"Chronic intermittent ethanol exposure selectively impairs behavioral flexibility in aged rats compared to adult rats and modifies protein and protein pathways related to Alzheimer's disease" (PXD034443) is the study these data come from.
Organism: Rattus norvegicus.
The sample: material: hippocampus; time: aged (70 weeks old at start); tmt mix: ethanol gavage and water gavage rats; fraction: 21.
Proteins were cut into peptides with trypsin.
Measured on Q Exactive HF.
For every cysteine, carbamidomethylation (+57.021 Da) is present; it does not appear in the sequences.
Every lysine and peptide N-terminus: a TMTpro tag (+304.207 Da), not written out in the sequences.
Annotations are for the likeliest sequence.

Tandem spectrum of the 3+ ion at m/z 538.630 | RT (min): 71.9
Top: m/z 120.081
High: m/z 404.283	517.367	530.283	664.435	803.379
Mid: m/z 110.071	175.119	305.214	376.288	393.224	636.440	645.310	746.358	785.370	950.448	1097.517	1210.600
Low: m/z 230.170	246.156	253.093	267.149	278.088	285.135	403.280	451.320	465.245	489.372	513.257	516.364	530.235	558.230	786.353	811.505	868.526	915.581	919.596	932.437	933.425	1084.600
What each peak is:
175.119 → y1 +R
246.156 → y2 +A
393.224 → y3 +F
530.283 → y4 +H
645.310 → y5 +D
746.358 → y6 +T
803.379 → y7 +G
950.448 → y8 +F
1097.517 → y9 +F
1210.600 → y10 +L
404.283 → b1 +V
517.367 → b2 +L
664.435 → b3 +F
811.505 → b4 +F
868.526 → b5 +G
1084.600 → b7 +TD
513.257 → y4-NH3
785.370 → y7-H2O
786.353 → y7-NH3
932.437 → y8-H2O
933.425 → y8-NH3
376.288 → a1
489.372 → a2
636.440 → a3
253.093 → int(DH)
285.135 → int(HF)
110.071 → imm(H)
120.081 → imm(F)
305.214 → cleaved tag
Leading candidate: VLFFGTDHFAR
Posterior probability: 0.99
Modified residues: only the fixed ones
Theoretical neutral mass: 1612.8687 Da
Bonds covered: 10 of 10
Source protein: Methionyl-tRNA formyltransferase, mitochondrial (Mtfmt, Q5I0C5)
Species: Rattus norvegicus
Precursor neutral mass: 1612.868 Da
Order not fixed by the main ion series: none